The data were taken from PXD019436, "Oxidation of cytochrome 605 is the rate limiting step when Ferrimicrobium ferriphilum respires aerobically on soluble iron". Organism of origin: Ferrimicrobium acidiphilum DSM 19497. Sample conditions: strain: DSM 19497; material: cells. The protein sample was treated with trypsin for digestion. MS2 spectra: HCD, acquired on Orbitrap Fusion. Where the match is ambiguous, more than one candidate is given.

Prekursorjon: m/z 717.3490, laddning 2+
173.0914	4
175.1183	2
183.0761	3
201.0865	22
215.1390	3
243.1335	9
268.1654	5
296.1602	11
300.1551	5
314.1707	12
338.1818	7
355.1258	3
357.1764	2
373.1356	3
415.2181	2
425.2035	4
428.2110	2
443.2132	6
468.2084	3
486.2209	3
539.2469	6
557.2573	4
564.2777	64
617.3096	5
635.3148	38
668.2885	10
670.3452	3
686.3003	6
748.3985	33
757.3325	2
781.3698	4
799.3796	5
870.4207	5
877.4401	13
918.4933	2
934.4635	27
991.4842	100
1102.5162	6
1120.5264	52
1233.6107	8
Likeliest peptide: Q(+0.98)ALEGGELAPEYR
Chance of being right: 99%
Formula: C62H96N16O23
Explained intensity: 95%
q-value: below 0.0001
Protein: 30S ribosomal protein S1 (rpsA, A0A0D8FSJ1)
Stretches of unproven order: Q1-A2, P10-E11
Labelled peaks: 175.1183: y(1), 338.1818: y(2), 564.2777: y(4), 635.3148: y(5), 748.3985: y(6), 877.4401: y(7), 934.4635: y(8), 991.4842: y(9), 1120.5264: y(10), 1233.6107: y(11), 617.3096: y(11)^2+, 201.0865: b(2), 314.1707: b(3), 443.2132: b(4), 557.2573: b(6), 686.3003: b(7), 799.3796: b(8), 870.4207: b(9), 1102.5162: y(10)-18, 183.0761: b(2)-18, 296.1602: b(3)-18, 425.2035: b(4)-18, 539.2469: b(6)-18, 668.2885: b(7)-18, 781.3698: b(8)-18, 173.0914: a(2), 415.2181: a(4), 215.1390: internal-LE-28, 243.1335: internal-LE, 300.1551: internal-LEG, 357.1764: internal-LEGG, 373.1356: internal-EGGE